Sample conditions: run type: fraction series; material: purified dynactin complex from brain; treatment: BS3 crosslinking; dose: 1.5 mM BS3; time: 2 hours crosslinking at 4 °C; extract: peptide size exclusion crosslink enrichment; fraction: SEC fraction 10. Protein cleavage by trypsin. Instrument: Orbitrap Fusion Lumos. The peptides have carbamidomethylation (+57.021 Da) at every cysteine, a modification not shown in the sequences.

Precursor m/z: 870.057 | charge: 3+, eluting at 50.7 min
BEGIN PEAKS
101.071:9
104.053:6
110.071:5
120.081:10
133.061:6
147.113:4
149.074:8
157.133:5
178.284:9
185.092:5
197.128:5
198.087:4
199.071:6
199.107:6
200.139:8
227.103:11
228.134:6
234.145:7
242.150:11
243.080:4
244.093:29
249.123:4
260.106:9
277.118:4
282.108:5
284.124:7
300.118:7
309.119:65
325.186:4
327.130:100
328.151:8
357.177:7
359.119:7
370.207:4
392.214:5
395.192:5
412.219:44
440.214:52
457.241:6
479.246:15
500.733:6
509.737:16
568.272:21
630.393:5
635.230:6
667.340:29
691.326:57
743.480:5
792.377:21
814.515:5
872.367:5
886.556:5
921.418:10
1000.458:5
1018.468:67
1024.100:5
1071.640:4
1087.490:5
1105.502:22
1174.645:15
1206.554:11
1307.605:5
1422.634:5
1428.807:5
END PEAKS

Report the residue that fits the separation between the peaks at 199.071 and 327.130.
That is a gap of 128.059, so it matches glutamine (Q) (residue mass 128.059).

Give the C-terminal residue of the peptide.
The residue is lysine (K).

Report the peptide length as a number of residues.
Residues: 25.

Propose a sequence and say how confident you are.
(pyro)-QSQIQVFEDGADTTSPETPDSSASK (near certain)

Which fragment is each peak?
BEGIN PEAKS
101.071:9 [immonium Q]
104.053:6 [?]
110.071:5 [?]
120.081:10 [immonium F]
133.061:6 [?]
147.113:4 [y1]
149.074:8 [?]
157.133:5 [?]
178.284:9 [?]
185.092:5 [int(SP)]
197.128:5 [?]
198.087:4 [?]
199.071:6 [b2]
199.107:6 [int(TP)]
200.139:8 [int(QV-CO)]
227.103:11 [int(PE)]
228.134:6 [int(QV)]
234.145:7 [y2]
242.150:11 [int(QI)]
243.080:4 [?]
244.093:29 [int(DGA)]
249.123:4 [int(FE-CO)]
260.106:9 [?]
277.118:4 [int(FE)]
282.108:5 [int(PDS-H2O)]
284.124:7 [?]
300.118:7 [int(PDS)]
309.119:65 [b3-H2O]
325.186:4 [?]
327.130:100 [b3]
328.151:8 [int(PET)]
357.177:7 [?]
359.119:7 [int(DGAD)]
370.207:4 [int(QIQ)]
392.214:5 [y4]
395.192:5 [?]
412.219:44 [a4]
440.214:52 [b4]
457.241:6 [int(SQIQ)]
479.246:15 [y5]
500.733:6 [y10-H2O 2+]
509.737:16 [y10 2+]
568.272:21 [b5]
630.393:5 [?]
635.230:6 [?]
667.340:29 [b6]
691.326:57 [y7]
743.480:5 [?]
792.377:21 [y8]
814.515:5 [?]
872.367:5 [?]
886.556:5 [?]
921.418:10 [y9]
1000.458:5 [y10-H2O]
1018.468:67 [y10]
1024.100:5 [?]
1071.640:4 [?]
1087.490:5 [y11-H2O]
1105.502:22 [y11]
1174.645:15 [?]
1206.554:11 [y12]
1307.605:5 [y13]
1422.634:5 [y14]
1428.807:5 [?]
END PEAKS

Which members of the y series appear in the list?
y1, y2, y4, y5, y7, y8, y9, y10, y11, y12, y13 and y14.

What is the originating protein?
Dynactin subunit 1 (DCTN1, Q14203), residues 91 to 115.

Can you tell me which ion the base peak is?
m/z 327.130 is identified as b3, representing the first 3 residues (QSQ), charge 1+.

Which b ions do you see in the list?
b2, b3, b4, b5 and b6.